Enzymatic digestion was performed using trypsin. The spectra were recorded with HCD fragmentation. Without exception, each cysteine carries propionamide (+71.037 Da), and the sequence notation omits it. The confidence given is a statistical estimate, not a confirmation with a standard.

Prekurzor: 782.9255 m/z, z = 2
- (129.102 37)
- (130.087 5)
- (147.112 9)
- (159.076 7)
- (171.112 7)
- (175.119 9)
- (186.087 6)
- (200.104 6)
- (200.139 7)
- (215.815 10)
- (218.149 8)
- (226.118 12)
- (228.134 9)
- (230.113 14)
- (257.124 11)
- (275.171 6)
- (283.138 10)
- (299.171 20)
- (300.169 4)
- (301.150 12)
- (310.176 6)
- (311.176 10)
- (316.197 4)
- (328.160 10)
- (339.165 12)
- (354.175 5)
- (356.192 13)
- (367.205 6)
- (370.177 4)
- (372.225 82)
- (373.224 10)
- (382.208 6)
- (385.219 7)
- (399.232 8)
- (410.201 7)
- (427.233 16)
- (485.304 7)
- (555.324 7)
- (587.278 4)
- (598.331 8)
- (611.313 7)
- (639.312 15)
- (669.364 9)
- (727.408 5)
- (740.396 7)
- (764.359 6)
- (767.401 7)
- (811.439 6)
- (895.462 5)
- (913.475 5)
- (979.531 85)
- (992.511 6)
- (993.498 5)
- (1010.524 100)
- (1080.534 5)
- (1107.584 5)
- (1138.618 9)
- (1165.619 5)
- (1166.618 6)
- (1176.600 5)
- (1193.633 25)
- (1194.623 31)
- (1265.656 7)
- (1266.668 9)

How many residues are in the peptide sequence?
17 residues long.

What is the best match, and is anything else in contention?
VAQGAKPGEGGQLPGAK, secure

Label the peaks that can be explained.
129.102 y1-H2O, 130.087 y1-NH3, 147.112 y1, 171.112 b2, 186.087 internal QG, 200.104 internal AQ, 200.139 y2-H2O, 218.149 y2, 226.118 internal PGA, 257.124 internal AQG, 275.171 y3, 299.171 b3, 328.160 internal AQGA, 339.165 b4-NH3, 356.192 b4, 372.225 y4, 385.219 internal QGAK, 399.232 a5, 410.201 b5-NH3, 427.233 b5, 485.304 y5, 555.324 b6, 727.408 y8, 895.462 b10, 913.475 y10, 992.511 y11-H2O, 993.498 y11-NH3, 1010.524 y11, 1080.534 b12, 1138.618 y12, 1176.600 b13-NH3, 1193.633 b13, 1266.668 y14

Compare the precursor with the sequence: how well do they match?
Using the theoretical m/z of 782.9257, one obtains an error of -0.3 ppm.

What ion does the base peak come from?
That peak, m/z 1010.524, is y11: the last 11 residues (PGEGGQLPGAK), charge 1+.

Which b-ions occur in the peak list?
b2, b3, b4, b5, b6, b10, b12 and b13.